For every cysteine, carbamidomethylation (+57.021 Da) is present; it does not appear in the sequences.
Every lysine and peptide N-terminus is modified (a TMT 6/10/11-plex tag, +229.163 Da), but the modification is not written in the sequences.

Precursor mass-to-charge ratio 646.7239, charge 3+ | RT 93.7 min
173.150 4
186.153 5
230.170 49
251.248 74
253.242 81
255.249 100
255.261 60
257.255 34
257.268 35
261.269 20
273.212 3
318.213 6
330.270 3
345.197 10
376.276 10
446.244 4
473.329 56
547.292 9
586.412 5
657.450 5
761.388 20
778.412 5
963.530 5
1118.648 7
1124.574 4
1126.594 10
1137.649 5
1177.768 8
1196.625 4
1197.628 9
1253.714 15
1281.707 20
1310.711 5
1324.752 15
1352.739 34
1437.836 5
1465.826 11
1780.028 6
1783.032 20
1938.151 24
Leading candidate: DTTVDKYAIPK
Posterior probability: 99%
Chemical formula: C80[13C]12H151N16[15N]3O25; Precursor error: +2.9 ppm; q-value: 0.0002; From protein: Cytochrome P450 2J2-like (A0A3Q2CA23); Protein positions: 383-393; Protein's organism: Cyprinodon variegatus; Observed mass: 1937.150 Da; Order not shown by the fragments: V4-D5
Peak labels: 376.28 = y1 | 473.33 = y2 | 586.41 = y3 | 657.45 = y4 | 1177.77 = y6 | 345.20 = b1 | 446.24 = b2 | 547.29 = b3 | 761.39 = b5 | 1118.65 = b6 | 1281.71 = b7 | 1352.74 = b8 | 1465.83 = b9 | 1253.71 = a7 | 1324.75 = a8 | 1437.84 = a9 | 1938.15 = precursor | 230.17 = tag ion

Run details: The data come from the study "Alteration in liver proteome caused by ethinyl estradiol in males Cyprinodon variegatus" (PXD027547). Sampled organism(s): Cyprinodon variegatus. Conditions of this sample: run type: fraction series; material: liver; sex: male; TMT mix: 5 ethinyl estradiol 100 ng/L pools and 5 solvent control (DMSO) pools; time: 7 days exposure. Protease used: trypsin. MS used: LTQ Orbitrap Elite.